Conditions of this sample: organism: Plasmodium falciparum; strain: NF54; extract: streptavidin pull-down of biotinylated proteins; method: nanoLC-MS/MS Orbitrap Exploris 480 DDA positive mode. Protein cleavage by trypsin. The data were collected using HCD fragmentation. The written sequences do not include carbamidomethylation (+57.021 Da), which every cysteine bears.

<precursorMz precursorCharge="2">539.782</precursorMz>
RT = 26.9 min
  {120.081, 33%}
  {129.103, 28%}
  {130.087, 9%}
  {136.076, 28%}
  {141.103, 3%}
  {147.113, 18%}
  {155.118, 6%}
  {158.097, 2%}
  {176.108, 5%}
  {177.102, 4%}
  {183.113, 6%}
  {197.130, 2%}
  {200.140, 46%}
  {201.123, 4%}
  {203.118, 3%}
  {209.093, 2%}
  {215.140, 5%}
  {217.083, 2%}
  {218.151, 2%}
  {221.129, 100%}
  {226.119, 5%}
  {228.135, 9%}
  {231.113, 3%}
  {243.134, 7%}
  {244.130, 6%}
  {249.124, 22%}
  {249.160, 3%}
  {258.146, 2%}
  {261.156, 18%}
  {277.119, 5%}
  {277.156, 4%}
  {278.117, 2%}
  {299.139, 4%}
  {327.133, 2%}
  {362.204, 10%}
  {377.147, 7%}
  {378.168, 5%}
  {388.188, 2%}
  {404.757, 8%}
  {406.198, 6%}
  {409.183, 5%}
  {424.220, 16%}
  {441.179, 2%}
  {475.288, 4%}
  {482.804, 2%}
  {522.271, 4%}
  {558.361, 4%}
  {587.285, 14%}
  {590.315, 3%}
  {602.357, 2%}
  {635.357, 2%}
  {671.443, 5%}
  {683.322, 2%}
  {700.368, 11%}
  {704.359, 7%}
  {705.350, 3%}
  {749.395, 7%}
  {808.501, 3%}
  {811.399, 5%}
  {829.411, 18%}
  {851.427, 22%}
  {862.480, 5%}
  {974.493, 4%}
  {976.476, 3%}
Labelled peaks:
147.113 → y(1) +K
362.204 → y(3) +SQ
475.288 → y(4) +I
590.315 → y(5) +D
704.359 → y(6) +N
851.427 → y(7) +F
228.135 → b(2) +NI
129.103 → y(1)-H2O
130.087 → y(1)-NH3
258.146 → y(2)-NH3
200.140 → a(2)
377.147 → int FND
120.081 → imm(F)
Top hit: NIFNDISQK
Estimated confidence: 0.99
Next best: none
Chemical formula: C47H75N13O16; Calculated monoisotopic mass: 1077.5455 Da; Explained intensity: 33%; Bond coverage: 6 of 8
Likely co-fragmented peptide: TFELYYNK [z=2] - b(2) 249.124, y(2) 261.156, b(3) 378.168, y(3) 424.220, y(4) 587.285, y(5) 700.368, y(6) 829.411, y(7) 976.476